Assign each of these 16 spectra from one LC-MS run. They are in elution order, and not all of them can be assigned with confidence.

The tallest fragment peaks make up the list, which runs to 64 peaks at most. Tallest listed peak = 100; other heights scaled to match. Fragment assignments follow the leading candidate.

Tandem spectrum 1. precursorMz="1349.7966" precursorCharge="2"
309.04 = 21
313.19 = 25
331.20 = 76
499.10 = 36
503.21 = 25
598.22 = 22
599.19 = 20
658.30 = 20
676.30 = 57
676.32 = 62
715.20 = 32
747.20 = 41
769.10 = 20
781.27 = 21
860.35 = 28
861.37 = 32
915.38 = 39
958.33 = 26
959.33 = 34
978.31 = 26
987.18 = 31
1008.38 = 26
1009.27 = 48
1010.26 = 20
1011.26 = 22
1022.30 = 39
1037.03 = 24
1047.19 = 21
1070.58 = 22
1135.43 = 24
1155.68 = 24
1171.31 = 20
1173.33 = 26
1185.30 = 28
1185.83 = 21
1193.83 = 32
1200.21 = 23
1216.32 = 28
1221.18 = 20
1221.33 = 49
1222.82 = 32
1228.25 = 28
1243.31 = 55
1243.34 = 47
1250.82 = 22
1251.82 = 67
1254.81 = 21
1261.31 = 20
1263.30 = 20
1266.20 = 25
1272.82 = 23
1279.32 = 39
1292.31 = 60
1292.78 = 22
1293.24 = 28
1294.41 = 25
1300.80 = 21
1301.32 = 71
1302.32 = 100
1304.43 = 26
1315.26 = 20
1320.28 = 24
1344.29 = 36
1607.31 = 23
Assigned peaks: -
Peptide call: unknown
Neutral mass: 2697.579 Da

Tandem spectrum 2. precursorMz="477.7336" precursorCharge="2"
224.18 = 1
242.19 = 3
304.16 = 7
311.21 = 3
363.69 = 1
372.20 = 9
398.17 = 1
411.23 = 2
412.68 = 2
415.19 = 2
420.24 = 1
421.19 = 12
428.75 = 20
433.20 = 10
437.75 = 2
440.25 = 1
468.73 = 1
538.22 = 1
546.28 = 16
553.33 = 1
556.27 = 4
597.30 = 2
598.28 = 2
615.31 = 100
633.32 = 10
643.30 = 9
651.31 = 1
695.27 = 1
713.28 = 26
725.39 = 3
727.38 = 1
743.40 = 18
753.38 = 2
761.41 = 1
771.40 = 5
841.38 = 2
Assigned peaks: 224.18 b2-H2O | 242.19 b2 | 304.16 y2 | 311.21 b3-H3PO4 | 372.20 y6-H3PO4(2+) | 412.68 y6-NH3(2+) | 415.19 y3-H2O | 421.19 y6(2+) | 428.75 prec-H3PO4(2+) | 433.20 y3 | 468.73 prec-H2O(2+) | 546.28 y4 | 553.33 b5-H3PO4 | 615.31 y5-H3PO4 | 651.31 b5 | 695.27 y5-H2O | 713.28 y5 | 743.40 y6-H3PO4 | 841.38 y6
Peptide call: LKS[Phospho]IEER - fairly confident or LKS[Phospho]LEER - doubtful
The sequence fits with Ile and with Leu.
Neutral mass: 953.453 Da

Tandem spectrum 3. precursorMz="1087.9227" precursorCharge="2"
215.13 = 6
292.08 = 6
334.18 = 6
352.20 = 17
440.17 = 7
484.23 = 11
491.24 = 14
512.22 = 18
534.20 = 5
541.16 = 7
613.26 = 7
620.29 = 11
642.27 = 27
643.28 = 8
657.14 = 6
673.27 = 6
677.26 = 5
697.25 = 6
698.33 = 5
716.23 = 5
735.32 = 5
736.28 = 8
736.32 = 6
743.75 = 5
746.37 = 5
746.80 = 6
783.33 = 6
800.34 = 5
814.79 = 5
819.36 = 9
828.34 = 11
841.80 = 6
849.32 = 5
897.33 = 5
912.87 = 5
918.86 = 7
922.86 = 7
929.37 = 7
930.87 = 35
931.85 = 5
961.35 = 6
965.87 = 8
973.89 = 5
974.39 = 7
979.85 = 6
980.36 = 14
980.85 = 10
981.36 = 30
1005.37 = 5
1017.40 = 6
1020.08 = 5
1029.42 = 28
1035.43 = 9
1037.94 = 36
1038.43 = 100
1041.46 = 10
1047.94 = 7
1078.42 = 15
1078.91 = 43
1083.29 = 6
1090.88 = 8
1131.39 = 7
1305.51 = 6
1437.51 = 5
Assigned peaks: -
Peptide call: unknown
Neutral mass: 2173.831 Da

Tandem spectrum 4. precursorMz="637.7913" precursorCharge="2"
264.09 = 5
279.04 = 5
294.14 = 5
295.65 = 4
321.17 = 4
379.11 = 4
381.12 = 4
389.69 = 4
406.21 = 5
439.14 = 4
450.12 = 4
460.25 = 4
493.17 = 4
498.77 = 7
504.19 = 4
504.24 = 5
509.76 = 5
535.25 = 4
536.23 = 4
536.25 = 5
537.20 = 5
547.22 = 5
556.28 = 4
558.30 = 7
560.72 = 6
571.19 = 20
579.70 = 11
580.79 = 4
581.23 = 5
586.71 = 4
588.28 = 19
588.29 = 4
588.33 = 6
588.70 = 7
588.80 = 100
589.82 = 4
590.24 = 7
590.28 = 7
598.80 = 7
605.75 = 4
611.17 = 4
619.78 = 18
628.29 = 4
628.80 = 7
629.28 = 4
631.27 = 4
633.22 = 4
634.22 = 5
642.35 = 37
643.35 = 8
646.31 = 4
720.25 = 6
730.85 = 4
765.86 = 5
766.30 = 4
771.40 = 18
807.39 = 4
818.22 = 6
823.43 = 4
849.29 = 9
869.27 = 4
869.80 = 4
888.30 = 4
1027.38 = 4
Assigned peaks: -
Peptide call: no reliable match
Neutral mass: 1273.568 Da

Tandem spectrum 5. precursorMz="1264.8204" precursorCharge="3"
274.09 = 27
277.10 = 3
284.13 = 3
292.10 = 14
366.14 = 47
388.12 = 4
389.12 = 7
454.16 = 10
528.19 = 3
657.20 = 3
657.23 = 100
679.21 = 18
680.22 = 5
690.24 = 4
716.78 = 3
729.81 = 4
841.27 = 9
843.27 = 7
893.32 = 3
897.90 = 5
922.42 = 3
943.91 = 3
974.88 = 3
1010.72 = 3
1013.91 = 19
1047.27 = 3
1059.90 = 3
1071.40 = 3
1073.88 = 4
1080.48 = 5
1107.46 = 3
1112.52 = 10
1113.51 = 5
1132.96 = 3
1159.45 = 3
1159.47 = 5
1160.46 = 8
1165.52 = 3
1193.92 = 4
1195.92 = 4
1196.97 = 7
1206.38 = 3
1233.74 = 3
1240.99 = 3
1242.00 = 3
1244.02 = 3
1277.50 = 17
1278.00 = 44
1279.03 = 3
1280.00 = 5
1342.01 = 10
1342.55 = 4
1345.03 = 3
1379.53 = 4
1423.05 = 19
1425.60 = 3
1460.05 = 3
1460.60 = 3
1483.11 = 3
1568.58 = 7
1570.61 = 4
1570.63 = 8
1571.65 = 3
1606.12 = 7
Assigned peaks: -
Peptide call: unidentified
Neutral mass: 3791.439 Da

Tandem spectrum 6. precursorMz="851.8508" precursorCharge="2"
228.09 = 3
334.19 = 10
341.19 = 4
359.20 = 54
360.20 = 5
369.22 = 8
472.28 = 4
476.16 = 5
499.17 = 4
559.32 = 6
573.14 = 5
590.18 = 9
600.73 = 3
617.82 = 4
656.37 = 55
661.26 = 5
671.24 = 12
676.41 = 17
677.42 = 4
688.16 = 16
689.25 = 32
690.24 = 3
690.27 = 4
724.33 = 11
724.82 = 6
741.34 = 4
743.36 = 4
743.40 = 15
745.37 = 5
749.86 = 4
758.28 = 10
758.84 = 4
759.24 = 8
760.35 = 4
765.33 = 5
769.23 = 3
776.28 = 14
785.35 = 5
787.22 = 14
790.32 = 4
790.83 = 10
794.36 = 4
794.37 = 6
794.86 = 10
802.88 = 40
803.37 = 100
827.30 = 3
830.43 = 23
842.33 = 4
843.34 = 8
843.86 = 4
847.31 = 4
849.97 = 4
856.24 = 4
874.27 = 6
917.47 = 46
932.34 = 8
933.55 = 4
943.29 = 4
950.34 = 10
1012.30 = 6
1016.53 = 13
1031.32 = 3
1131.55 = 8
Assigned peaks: -
Peptide call: no reliable match
Neutral mass: 1701.687 Da

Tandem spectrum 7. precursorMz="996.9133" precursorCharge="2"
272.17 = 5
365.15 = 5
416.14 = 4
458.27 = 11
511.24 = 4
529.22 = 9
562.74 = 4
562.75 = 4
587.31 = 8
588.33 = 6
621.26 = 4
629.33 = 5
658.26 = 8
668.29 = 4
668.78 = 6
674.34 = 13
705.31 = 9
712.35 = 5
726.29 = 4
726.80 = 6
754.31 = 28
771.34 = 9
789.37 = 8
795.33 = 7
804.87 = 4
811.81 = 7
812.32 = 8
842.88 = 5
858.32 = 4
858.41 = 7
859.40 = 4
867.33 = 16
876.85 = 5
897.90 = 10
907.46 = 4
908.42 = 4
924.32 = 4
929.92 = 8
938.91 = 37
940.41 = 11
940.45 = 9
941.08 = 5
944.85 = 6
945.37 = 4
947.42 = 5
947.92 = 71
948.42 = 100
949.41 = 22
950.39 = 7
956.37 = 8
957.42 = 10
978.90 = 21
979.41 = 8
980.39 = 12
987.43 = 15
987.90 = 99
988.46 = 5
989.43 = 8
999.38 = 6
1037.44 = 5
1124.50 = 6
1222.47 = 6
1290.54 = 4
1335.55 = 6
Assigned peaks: -
Peptide call: no confident match
Neutral mass: 1991.812 Da

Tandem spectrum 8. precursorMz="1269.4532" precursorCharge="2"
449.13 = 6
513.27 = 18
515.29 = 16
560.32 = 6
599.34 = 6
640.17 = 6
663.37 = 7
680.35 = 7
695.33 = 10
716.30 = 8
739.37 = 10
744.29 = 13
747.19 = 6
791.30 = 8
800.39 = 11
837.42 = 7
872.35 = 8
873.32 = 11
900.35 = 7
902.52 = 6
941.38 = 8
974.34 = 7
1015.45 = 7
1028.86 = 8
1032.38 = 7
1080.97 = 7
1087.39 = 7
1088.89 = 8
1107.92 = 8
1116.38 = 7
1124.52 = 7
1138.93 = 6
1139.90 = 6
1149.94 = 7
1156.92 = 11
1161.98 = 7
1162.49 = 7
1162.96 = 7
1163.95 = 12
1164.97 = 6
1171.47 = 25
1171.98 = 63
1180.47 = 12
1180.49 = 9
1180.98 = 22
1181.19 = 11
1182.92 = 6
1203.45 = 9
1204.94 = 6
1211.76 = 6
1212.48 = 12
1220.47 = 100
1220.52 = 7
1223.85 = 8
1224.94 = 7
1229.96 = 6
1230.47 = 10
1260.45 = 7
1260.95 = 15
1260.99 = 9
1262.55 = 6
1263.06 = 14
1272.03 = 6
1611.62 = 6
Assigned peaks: -
Peptide call: no reliable match
Neutral mass: 2536.892 Da

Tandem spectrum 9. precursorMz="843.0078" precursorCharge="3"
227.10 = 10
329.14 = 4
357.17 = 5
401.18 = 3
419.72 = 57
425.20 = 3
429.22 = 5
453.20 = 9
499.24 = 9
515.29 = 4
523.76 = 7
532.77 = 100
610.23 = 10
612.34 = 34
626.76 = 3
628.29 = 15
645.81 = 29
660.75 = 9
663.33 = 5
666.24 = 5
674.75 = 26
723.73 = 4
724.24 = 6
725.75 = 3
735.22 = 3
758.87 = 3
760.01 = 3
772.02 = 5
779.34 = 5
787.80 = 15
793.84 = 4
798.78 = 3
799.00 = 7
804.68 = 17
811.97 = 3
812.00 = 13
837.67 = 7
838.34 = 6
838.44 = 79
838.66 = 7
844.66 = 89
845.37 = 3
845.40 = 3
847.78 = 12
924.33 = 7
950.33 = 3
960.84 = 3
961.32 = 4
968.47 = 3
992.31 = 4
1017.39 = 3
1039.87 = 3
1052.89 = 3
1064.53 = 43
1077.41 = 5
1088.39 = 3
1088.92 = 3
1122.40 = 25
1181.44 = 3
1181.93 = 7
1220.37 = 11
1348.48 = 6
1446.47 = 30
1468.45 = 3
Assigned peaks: 779.34 y6 | 804.68 y21(3+)
Peptide call: DSC[Carbamidomethyl]QEAALNKDEGNESGEKT[Phospho]HK - doubtful
Neutral mass: 2526.002 Da

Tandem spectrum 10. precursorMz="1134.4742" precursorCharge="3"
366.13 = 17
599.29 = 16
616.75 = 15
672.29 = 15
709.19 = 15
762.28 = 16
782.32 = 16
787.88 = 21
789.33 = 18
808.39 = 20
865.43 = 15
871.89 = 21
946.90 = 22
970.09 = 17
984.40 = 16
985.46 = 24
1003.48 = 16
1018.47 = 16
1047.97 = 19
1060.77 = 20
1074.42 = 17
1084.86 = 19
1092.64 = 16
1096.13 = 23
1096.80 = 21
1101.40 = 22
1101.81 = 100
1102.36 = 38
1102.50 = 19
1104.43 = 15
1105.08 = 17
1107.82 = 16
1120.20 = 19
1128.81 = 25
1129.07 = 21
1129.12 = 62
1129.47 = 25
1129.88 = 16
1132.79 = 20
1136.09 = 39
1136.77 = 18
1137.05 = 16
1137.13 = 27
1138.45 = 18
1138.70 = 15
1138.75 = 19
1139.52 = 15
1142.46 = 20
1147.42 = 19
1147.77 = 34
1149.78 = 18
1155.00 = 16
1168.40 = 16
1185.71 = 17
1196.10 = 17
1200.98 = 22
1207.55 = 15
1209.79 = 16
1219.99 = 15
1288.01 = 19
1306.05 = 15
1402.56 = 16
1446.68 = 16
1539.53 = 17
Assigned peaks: -
Peptide call: unidentified
Neutral mass: 3400.401 Da

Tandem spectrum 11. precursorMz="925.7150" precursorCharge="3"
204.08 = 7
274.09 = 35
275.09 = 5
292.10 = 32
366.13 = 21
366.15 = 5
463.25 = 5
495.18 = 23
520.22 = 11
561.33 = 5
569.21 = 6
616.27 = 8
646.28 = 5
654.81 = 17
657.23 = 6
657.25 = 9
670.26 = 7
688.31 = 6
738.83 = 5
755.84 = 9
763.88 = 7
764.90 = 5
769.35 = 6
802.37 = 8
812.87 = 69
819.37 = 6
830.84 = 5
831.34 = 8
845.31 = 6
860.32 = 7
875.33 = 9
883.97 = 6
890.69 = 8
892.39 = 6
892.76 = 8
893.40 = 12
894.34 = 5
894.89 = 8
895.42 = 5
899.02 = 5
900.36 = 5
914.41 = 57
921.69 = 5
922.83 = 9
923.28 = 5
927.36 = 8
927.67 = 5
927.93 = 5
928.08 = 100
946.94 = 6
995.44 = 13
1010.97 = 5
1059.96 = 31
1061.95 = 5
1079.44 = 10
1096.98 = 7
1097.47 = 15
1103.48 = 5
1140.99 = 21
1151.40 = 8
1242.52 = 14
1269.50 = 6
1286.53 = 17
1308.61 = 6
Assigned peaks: -
Peptide call: unidentified
Neutral mass: 2774.123 Da

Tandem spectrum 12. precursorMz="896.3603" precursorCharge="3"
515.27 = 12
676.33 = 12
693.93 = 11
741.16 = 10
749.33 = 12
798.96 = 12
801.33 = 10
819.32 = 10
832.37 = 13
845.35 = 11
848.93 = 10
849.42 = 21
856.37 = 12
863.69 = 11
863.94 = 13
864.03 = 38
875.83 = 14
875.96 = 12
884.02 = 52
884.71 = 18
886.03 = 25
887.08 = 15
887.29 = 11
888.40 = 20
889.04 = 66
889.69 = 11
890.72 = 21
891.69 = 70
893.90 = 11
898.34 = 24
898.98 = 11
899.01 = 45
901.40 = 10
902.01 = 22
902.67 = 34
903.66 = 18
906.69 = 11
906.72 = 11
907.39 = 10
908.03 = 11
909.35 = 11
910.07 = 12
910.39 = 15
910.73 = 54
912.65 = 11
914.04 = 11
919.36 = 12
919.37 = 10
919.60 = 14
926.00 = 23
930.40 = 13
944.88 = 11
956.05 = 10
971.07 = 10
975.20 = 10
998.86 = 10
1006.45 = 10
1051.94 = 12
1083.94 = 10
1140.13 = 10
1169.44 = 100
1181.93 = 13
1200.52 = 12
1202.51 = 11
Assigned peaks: -
Peptide call: unidentified
Neutral mass: 2686.059 Da

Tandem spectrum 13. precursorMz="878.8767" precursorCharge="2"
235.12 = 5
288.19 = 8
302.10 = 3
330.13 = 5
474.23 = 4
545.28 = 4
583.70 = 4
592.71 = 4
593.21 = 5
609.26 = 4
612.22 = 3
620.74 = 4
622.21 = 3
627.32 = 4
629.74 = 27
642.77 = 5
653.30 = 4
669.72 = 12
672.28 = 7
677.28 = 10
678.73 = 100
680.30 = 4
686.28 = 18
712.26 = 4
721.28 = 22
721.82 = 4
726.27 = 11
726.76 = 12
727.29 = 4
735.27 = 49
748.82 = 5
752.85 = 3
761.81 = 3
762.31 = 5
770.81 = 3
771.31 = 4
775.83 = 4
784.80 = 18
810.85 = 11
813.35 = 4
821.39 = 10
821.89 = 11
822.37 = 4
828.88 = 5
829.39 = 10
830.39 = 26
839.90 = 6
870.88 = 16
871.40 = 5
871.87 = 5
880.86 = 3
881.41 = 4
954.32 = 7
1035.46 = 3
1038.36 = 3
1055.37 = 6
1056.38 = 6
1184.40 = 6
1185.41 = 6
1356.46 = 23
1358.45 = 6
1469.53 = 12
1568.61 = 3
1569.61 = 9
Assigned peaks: -
Peptide call: unknown
Neutral mass: 1755.739 Da

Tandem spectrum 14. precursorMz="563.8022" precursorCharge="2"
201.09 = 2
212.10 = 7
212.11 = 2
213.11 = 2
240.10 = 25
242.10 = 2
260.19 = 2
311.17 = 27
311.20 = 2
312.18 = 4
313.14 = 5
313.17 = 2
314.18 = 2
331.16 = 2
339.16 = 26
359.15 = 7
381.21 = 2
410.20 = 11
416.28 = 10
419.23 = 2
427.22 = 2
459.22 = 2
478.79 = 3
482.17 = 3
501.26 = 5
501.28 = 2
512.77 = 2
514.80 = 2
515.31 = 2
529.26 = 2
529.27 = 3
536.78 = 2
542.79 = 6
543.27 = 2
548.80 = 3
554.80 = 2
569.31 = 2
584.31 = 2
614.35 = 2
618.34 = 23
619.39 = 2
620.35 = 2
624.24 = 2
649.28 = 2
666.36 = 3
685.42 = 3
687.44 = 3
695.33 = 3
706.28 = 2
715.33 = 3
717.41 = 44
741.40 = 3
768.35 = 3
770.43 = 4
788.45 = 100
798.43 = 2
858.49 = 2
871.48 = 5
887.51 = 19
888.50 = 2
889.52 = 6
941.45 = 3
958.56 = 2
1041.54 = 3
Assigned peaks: -
Peptide call: none found
Neutral mass: 1125.590 Da

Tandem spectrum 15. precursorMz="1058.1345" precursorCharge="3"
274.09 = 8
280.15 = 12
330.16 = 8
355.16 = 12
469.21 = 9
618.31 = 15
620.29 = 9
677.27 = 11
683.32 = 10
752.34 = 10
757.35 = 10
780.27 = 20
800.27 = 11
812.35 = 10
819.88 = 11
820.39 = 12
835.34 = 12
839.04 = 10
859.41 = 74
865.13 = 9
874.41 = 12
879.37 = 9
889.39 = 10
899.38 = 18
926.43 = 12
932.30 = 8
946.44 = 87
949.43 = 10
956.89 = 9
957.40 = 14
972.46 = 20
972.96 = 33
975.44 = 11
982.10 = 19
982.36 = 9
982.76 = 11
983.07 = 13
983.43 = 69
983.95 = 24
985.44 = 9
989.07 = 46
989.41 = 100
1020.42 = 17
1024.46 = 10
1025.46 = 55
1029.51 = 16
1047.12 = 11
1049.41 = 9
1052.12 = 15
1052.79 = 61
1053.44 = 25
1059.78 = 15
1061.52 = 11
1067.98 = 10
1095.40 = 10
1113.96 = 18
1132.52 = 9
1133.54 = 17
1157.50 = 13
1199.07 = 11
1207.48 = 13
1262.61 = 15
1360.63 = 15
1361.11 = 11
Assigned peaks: -
Peptide call: none found
Neutral mass: 3171.382 Da

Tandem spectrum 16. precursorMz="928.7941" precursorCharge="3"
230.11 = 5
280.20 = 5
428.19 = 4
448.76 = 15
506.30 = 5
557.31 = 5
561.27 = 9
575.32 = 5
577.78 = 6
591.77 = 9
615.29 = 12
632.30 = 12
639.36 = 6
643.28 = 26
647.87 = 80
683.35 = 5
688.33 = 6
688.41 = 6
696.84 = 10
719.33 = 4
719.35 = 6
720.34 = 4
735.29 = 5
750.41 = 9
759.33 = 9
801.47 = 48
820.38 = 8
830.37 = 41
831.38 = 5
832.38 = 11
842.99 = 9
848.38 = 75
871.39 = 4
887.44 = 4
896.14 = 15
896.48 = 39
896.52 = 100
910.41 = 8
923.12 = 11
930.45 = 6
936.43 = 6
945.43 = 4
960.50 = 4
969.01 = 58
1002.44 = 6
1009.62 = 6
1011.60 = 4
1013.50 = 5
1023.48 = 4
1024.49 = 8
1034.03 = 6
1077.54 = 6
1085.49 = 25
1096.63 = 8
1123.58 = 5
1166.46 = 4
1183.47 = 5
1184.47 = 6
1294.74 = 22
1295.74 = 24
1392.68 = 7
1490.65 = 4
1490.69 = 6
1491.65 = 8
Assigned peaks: -
Peptide call: unidentified
Neutral mass: 2783.360 Da

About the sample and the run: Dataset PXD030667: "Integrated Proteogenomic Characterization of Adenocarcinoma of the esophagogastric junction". The sample was obtained from Homo sapiens. Proteogenomic study of adenocarcinoma of the esophagogastric junction (AEG), profiling the proteome and phosphoproteome of tumor tissues and paired normal adjacent tissues from 103 untreated patients. Tumor versus normal differences and proteomic subtypes of tumors were examined. Protease used: trypsin. Tandem mass spectra were obtained on autoflex.